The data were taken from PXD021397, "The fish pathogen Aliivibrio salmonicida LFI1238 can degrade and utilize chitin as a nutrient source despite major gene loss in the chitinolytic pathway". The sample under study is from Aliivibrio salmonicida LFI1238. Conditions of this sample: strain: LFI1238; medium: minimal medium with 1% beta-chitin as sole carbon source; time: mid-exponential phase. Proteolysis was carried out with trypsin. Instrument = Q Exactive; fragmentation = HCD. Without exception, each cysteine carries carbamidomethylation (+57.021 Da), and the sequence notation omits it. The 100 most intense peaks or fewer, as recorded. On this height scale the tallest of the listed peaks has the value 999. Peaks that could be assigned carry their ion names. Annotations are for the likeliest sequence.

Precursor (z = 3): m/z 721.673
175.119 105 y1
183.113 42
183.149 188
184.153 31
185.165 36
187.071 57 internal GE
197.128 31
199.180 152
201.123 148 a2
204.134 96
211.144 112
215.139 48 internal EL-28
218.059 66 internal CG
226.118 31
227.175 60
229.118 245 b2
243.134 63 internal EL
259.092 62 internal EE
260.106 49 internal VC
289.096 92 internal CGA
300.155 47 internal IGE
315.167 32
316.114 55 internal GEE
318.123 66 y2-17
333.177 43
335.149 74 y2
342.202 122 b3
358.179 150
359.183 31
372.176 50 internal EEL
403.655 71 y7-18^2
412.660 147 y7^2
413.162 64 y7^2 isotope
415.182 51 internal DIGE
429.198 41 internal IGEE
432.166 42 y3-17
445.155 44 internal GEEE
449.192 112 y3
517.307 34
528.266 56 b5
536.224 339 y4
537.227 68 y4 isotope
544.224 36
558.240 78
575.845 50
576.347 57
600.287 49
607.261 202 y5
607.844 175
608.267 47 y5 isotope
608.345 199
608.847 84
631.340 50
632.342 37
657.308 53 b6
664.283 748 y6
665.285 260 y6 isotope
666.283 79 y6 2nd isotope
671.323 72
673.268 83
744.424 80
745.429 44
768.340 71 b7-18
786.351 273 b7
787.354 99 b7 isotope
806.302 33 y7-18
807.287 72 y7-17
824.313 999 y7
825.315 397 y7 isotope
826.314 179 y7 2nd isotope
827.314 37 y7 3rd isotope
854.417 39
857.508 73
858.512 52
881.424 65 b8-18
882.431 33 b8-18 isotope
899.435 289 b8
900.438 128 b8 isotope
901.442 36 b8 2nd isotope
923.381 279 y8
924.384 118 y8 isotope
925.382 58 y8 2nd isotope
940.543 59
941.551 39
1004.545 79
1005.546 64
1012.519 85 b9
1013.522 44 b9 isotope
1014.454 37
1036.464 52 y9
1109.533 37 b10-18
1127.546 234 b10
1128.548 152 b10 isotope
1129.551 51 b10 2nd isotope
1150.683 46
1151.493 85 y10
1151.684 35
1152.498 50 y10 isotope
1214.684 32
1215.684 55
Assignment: IDIGEEELLDIVCGASNCR
Estimated confidence: 0.98
Runners-up: none in contention
Monoisotopic mass: 2161.9984 Da; Bond coverage: 16 of 18; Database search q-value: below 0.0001; Source protein: Phenylalanine--tRNA ligase beta subunit (pheT, B6EN07); Position in protein: 67-85; Protein's organism: Aliivibrio salmonicida
Looks chimeric with: LIPLM(+15.99)ILNALEGK/2 at m/z 720.93, with y2 = 204.134, b2 = 227.175, y3 = 333.177, y6 = 631.340, y7 = 744.424, y8 = 857.508, y9 = 1004.545, y11 = 1214.684